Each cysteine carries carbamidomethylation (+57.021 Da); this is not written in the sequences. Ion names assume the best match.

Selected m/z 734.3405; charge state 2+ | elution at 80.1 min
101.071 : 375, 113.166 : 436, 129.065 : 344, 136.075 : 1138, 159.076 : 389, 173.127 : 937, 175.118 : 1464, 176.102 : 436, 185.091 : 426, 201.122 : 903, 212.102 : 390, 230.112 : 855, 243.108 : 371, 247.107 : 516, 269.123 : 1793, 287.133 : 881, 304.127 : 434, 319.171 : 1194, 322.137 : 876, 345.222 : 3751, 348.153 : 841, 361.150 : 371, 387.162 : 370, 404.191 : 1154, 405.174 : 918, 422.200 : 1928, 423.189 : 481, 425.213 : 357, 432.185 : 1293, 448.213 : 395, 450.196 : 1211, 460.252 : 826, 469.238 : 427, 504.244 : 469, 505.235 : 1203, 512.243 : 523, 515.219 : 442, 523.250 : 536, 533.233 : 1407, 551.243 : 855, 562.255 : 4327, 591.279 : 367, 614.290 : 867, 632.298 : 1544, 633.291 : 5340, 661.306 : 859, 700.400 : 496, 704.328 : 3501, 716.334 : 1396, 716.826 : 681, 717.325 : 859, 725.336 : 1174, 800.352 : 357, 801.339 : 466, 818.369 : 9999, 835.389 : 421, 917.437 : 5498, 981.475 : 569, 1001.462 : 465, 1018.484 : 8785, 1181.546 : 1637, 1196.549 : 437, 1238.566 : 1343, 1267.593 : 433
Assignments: 175.12 (y1 +R), 319.17 (y3 +GS), 448.21 (y4 +E), 505.24 (y5 +G), 562.26 (y6 +G), 633.29 (y7 +A), 704.33 (y8 +A), 818.37 (y9 +N), 917.44 (y10 +V), 1018.48 (y11 +T), 1181.55 (y12 +Y), 591.28 (y12(2+)), 1238.57 (y13 +G), 129.07 (b2 +GA), 230.11 (b3 +T), 287.13 (b4 +G), 450.20 (b5 +Y), 551.24 (b6 +T), 835.39 (b9 +VNA), 800.35 (y9-H2O), 801.34 (y9-NH3), 1001.46 (y11-NH3), 661.31 (y14-H2O(2+)), 212.10 (b3-H2O), 269.12 (b4-H2O), 432.19 (b5-H2O), 533.23 (b6-H2O), 632.30 (b7-H2O), 101.07 (a2), 422.20 (a5), 523.25 (a6), 725.34 (p-H2O(2+)), 159.08 (internal TG), 173.13 (internal TV-CO), 201.12 (internal TV), 304.13 (internal TGY-H2O), 322.14 (internal TGY), 136.08 (immonium Y)
Likeliest peptide: GATGYTVNAAGGEGSR
ID confidence: confident
Calculated mass: 1466.6750 Da
Mass error: -5.8 ppm
Matched intensity: 78%
Precursor neutral mass: 1466.666 Da
Cleavage: one end was not made by the enzyme
Residues whose order the peaks leave open: G1-A2, G14-S15

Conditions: The digestion used trypsin. MS2 spectra: HCD, acquired on Q Exactive.